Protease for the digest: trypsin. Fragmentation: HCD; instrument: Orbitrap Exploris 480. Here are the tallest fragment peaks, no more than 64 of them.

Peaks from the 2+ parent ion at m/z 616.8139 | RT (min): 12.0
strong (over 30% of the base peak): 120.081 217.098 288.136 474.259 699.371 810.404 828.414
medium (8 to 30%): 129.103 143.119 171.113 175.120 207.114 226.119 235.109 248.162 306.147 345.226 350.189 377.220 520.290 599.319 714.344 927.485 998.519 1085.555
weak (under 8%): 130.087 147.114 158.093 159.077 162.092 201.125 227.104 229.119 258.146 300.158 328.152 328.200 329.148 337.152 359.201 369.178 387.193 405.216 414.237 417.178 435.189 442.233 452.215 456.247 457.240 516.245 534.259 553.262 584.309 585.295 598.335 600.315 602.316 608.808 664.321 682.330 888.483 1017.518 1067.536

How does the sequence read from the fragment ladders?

For the precursor at m/z 616.8139 in charge state 2+, the neutral mass is 1231.613 Da.

Reading from the C-terminal end, the y series starts at water plus a proton (19.018):
y1 147.114: +128.096 = K
y2 248.162: +101.048 = T
y4 474.259: +226.097 = possibly E + P (order not shown)
y5 602.316: +128.057 = Q
y6 699.371: +97.055 = P
y7 828.414: +129.043 = E
y8 927.485: +99.071 = V
y9 998.519: +71.034 = A
y10 1085.555: +87.036 = S
The last y ion falls 147.07 short of MH+, which corresponds to F

b ladder from the N-terminus, baseline proton = 1.007:
b2 235.109: +234.102 = possibly A + Y, or F + S, or H + P (order not shown)
b3 306.147: +71.038 = A
b4 405.216: +99.069 = V
b5 534.259: +129.043 = E

These singly charged ions give only part of the sequence: FSAVEPQ[226.097]TK.

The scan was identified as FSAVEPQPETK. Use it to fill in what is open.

226.097 Da is PE, whose residues add up to 226.095.
Total: 1231.608 Da calculated, 1231.613 Da from the precursor.

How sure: 0.99
Annotation: y1 147.114, y2 248.162, y4 474.259, y5 602.316, y6 699.371, y6 2+ 350.189, y7 828.414, y8 927.485, y9 998.519, y10 1085.555, b2 235.109, b3 306.147, b4 405.216, b5 534.259, y1-H2O 129.103, y1-NH3 130.087, y4-H2O 456.247, y5-H2O 584.309, y5-NH3 585.295, y7-H2O 810.404, y10-H2O 1067.536, b2-H2O 217.098, b3-H2O 288.136, b5-H2O 516.245, a2 207.114, a4 377.220, internal AV-CO 143.119, internal SA 159.077, internal AV 171.113, internal VE-CO 201.125, internal PQ 226.119, internal EP 227.104, internal VE 229.119, internal SAV 258.146, internal AVE 300.158, internal PET 328.152, internal EPQP 452.215, internal PQPET 553.262, F immonium 120.081